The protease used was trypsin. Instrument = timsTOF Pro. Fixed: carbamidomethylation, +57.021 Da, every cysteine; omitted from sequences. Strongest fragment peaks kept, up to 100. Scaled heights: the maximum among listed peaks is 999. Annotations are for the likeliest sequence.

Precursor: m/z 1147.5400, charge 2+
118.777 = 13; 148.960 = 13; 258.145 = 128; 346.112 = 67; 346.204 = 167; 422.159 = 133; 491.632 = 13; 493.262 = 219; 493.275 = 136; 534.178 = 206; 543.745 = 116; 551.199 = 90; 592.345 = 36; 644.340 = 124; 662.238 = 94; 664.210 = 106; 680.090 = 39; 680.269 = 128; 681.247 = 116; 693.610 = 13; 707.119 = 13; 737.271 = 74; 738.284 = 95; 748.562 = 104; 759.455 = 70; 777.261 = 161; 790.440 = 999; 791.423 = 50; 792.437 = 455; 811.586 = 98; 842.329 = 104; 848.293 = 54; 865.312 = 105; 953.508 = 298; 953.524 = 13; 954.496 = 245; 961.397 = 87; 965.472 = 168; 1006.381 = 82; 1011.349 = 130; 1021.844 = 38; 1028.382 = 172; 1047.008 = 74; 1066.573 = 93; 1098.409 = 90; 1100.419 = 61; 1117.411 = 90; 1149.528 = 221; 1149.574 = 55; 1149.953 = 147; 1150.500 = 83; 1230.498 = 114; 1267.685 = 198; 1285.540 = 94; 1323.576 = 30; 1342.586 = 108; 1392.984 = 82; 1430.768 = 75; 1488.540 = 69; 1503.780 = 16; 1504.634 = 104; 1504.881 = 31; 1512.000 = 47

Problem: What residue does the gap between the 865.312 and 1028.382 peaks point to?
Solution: The match is tyrosine (Y): gap 163.070, residue mass 163.063.

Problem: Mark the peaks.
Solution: 346.204 = y(3) +AQK | 493.275 = y(4) +F | 592.345 = y(5) +V | 790.440 = y(7) +PT | 953.508 = y(8) +Y | 1066.573 = y(9) +L | 965.472 = y(18)++ | 1047.008 = y(19)++ +Y | 422.159 = b(4) | 551.199 = b(5) +E | 737.271 = b(7) +EG | 865.312 = b(9) +GA | 1028.382 = b(10) +Y | 1504.634 = b(14) | 258.145 = y(2)-NH3 | 534.178 = b(5)-NH3 | 662.238 = b(6)-H2O | 777.261 = b(8)-NH3 | 848.293 = b(9)-NH3 | 1011.349 = b(10)-NH3 | 1098.409 = b(11)-NH3 | 1323.576 = b(13)-H2O

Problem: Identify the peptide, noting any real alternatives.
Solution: SNYGEEGGAYSLLYPTVFAQK, 99%